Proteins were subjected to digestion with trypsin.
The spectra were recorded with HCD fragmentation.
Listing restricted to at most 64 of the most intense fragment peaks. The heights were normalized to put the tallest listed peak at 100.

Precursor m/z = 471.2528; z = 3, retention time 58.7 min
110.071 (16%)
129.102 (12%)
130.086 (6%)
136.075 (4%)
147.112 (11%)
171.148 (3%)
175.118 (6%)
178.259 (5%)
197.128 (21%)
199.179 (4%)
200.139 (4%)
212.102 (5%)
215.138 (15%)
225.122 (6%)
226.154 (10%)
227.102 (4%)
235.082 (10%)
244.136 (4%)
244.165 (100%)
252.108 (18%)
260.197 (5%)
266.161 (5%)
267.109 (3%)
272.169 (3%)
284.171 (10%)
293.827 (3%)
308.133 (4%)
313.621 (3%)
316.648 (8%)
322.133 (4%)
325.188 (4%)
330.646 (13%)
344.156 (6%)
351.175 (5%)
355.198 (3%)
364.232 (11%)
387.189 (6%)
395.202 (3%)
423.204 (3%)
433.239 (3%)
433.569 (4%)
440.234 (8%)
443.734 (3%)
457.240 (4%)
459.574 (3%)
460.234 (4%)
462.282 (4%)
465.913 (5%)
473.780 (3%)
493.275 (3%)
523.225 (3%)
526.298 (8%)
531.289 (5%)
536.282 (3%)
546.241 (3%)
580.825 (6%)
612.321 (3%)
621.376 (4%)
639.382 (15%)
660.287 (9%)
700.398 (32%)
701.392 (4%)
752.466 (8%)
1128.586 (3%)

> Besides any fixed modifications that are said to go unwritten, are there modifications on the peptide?
Yes, this peptide carries deamidation on N4.

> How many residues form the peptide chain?
Its length is 12 residues.

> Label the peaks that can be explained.
m/z 147.112: y1
m/z 284.171: y2
m/z 526.298: y4
m/z 639.382: y5
m/z 752.466: y6
m/z 473.780: y8^2
m/z 531.289: y9^2
m/z 580.825: y10^2
m/z 433.239: y11^3
m/z 252.108: b2
m/z 351.175: b3
m/z 523.225: b5
m/z 660.287: b6
m/z 330.646: b6^2
m/z 387.189: b7^2
m/z 443.734: b8^2
m/z 1128.586: b10
m/z 129.102: y1-18
m/z 130.086: y1-17
m/z 266.161: y2-18
m/z 395.202: y3-18
m/z 621.376: y5-18
m/z 235.082: b2-17
m/z 322.133: b6-17^2
m/z 364.232: int(HLL)
m/z 493.275: int(LLEH)
m/z 110.071: imm(H)
m/z 433.569: y11^3 13C

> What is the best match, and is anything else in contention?
NHVN(+0.98)GHLLLEHK
ID confidence: 0.98
Lower-ranked matches: nothing close